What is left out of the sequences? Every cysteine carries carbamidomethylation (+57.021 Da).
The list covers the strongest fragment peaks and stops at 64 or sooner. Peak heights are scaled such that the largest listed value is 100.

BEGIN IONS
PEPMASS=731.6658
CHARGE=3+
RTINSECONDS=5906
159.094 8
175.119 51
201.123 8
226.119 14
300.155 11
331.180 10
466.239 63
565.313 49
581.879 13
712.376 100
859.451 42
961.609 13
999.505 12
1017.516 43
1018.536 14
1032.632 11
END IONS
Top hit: KEWNQSNCEGTFFVYQR - fairly high, 90%
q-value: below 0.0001 | Source protein: mRNA-decapping enzyme 1 (dcap-1, Q9N363) | Residues: 47-63
Peaks accounted for:
- y1, 175.119
- y3, 466.239
- y4, 565.313
- y5, 712.376
- y6, 859.451
- y8, 1017.516
- y8-H2O, 999.505
- W immonium, 159.094

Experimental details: Organism of origin: Caenorhabditis elegans. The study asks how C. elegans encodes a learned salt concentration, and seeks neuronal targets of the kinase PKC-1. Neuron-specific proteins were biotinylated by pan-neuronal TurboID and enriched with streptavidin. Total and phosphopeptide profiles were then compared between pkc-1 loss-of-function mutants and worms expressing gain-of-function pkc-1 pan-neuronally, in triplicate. Experimental condition: material: whole animals, neuronal proteins labelled by TurboID; genotype: pan-neuronal pkc-1(A160E) gain of function; pan-neuronal TurboID; time: young adult; extract: streptavidin-enriched proteins, total peptides. Enzyme: trypsin. The spectra come from Q Exactive HF, and fragmentation was by HCD.